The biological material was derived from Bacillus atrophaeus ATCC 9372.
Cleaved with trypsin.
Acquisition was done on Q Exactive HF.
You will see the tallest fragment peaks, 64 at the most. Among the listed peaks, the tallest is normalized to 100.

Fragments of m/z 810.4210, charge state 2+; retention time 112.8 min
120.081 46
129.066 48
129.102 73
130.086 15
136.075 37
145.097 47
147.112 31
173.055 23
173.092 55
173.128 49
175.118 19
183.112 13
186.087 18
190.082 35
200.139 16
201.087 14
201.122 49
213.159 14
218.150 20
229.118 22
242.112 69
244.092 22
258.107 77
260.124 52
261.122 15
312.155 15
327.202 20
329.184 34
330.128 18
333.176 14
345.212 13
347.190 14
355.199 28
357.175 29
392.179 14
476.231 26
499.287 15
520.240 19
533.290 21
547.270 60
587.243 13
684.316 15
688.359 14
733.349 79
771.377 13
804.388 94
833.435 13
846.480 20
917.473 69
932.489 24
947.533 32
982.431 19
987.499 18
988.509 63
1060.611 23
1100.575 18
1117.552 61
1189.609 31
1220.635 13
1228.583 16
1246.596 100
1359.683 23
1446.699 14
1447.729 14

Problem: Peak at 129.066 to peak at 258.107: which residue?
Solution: Observed difference: 129.041. Matching residue: glutamate (E). Residue mass: 129.043.

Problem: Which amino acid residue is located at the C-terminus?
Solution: G = glycine.

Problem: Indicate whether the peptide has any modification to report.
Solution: None.

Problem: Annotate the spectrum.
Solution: 258.107: b(3); 129.066: b(2); 136.075: Y immonium; 190.082: y(2); 329.184: a(4); 1189.609: b(11); 357.175: b(4); 173.055: y(2)-17; 244.092: y(3)-17; 520.240: b(5); 1100.575: y(11); 987.499: y(10); 261.122: y(3); 688.359: y(7); 392.179: int EVY

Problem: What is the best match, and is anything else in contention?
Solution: GAEVYLDLAKEVAANG, probability 99%
Probably co-isolated: TASIEEALAWAEEAK/2 at m/z 809.90, with 147.112: y(1); 173.092: b(2); 218.150: y(2); 260.124: b(3); 347.190: y(3); 476.231: y(4); 547.270: y(5); 733.349: y(6); 804.388: y(7); 917.473: y(8); 988.509: y(9); 1117.552: y(10); 1246.596: y(11); 1446.699: y(13)